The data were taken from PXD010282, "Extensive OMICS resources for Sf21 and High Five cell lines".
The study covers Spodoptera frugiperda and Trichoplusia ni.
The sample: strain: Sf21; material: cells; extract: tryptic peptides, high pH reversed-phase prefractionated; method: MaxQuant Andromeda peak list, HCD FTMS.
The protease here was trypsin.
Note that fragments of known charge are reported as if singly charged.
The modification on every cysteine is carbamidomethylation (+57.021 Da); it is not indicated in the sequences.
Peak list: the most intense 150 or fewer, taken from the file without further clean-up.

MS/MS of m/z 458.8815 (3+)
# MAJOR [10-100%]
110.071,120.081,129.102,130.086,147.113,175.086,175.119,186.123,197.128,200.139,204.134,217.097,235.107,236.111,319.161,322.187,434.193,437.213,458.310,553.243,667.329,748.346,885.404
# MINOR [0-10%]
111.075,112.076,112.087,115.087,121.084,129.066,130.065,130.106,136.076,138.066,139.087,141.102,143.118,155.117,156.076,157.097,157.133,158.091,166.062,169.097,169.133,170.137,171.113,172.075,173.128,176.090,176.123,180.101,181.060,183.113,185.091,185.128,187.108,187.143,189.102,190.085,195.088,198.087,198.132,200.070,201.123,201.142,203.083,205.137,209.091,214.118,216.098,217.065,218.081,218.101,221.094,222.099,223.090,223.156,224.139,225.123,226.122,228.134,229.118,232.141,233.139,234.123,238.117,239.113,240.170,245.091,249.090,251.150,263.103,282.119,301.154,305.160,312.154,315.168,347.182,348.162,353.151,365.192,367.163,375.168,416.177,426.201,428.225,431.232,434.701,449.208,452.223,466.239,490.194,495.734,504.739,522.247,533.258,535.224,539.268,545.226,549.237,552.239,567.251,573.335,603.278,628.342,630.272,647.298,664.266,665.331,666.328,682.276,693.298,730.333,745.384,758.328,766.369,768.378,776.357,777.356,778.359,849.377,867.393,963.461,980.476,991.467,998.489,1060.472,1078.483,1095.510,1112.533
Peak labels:
147.113: y(1)
204.134: y(2)
319.161: y(3)
533.258: y(5)
647.298: y(6)
748.346: y(7)
885.404: y(8)
998.489: y(9)
1112.533: y(10)
263.103: b(2)
129.102: y(1)-H2O
130.086: y(1)-NH3
186.123: y(2)-H2O
187.108: y(2)-NH3
416.177: y(4)-H2O
630.272: y(6)-NH3
730.333: y(7)-H2O
867.393: y(8)-H2O
980.476: y(9)-H2O
1095.510: y(10)-NH3
245.091: b(2)-H2O
235.107: a(2)
198.087: internal-TN-H2O
200.139: internal-NL-CO
214.118: internal-NV
216.098: internal-TN
223.156: internal-LH-CO
228.134: internal-NL
239.113: internal-HT
251.150: internal-LH
315.168: internal-TNV
365.192: internal-NLH
452.223: internal-HTNV
466.239: internal-NLHT
110.071: imm(H)
120.081: imm(F)
111.075: imm(H)+i
121.084: imm(F)+i
130.106: y(1)-H2O+i
201.142: internal-NL-CO+i
205.137: y(2)+i
236.111: a(2)+i
Call: DFNLHTNVDN(+0.98)GK (prob. 0.99)
Chemical formula: C58H87N17O22; Calculated monoisotopic mass: 1373.6212 Da; Matched intensity: 49%; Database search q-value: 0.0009; Observed mass: 1373.623 Da